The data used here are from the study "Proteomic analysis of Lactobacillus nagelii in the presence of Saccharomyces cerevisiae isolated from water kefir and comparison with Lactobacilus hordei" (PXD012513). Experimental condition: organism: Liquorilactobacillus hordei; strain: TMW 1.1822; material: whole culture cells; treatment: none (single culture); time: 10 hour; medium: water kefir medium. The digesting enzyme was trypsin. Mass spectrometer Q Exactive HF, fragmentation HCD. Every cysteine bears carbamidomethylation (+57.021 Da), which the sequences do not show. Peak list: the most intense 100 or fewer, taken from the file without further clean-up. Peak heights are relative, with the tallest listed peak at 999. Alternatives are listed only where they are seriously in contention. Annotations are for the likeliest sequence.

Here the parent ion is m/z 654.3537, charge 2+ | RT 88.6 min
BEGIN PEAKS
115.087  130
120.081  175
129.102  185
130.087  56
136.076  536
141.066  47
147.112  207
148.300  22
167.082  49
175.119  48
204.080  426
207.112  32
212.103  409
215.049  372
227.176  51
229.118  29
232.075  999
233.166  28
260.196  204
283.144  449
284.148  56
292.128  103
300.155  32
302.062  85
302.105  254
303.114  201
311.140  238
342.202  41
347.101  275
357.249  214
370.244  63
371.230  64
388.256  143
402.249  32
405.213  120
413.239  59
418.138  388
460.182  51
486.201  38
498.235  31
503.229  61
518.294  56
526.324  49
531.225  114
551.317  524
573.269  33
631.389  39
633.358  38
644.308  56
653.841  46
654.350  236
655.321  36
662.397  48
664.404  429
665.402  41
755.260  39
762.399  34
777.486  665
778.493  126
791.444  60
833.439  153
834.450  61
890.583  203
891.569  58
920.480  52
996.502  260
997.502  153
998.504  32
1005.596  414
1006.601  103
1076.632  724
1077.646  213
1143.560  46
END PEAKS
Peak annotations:
| m/z | ion |
|---|---|
| 147.112 | y1 |
| 260.196 | y2 |
| 388.256 | y3 |
| 551.317 | y4 |
| 664.404 | y5 |
| 777.486 | y6 |
| 1005.596 | y8 |
| 1076.632 | y9 |
| 232.075 | b2 |
| 303.114 | b3 |
| 418.138 | b4 |
| 531.225 | b5 |
| 644.308 | b6 |
| 129.102 | y1-18 |
| 130.087 | y1-17 |
| 370.244 | y3-18 |
| 371.230 | y3-17 |
| 204.080 | a2 |
| 503.229 | a5 |
| 654.350 | precursor^2 |
| 227.176 | int. IL |
| 229.118 | int. DI |
| 292.128 | int. YQ |
| 300.155 | int. ADI |
| 342.202 | int. DIL |
| 347.101 | int. CAD |
| 405.213 | int. LYQ |
| 413.239 | int. ADIL |
| 460.182 | int. CADI |
| 518.294 | int. LLYQ |
| 136.076 | imm(Y) |
| 665.402 | y5 13C |
| 778.493 | y6 13C |
| 1006.601 | y8 13C |
Peptide: ACADILLYQIK
Confidence: 99%
Alternatives: nothing close
Molecular formula: C59H98N14O17S
Theoretical neutral mass: 1306.6955 Da
Precursor mass error: -2.0 ppm
Bond coverage: 9 of 10
Species: Liquorilactobacillus hordei
Observed mass: 1306.693 Da
Order taken from the database: A1-C2